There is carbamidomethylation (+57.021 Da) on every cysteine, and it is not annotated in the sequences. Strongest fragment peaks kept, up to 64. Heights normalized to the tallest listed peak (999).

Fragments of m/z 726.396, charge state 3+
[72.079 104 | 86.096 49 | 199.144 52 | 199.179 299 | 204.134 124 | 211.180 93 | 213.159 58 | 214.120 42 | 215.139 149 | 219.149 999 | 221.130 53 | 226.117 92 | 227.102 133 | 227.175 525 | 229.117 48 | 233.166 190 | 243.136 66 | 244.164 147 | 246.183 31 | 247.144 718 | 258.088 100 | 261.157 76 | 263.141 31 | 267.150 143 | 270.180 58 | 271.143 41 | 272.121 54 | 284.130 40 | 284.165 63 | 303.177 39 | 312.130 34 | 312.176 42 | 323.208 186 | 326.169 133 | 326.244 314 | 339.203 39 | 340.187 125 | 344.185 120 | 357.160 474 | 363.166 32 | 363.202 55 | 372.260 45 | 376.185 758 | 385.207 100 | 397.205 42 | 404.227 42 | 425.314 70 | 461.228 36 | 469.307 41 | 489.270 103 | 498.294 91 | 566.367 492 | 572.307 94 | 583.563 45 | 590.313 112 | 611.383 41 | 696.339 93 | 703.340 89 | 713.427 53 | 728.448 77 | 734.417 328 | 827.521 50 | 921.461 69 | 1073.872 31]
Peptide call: CPVPEIPGAPSVFIFPPKPK (90%)
Chemical formula: C105H161N23O25S
Bond coverage: 9 of 19
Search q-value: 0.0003
Measured neutral mass: 2176.166 Da
Peak labels:
m/z 72.079: imm. V
m/z 86.096: imm. L/I
m/z 244.164: y2
m/z 258.088: b2
m/z 357.160: b3
m/z 372.260: y3
m/z 469.307: y4
m/z 566.367: y5
m/z 696.339: b6
m/z 713.427: y6
m/z 921.461: b9

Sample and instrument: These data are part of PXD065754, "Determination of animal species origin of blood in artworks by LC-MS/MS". The sample: extract: tryptic peptide digest. The sample was digested using trypsin. Data acquired on timsTOF HT.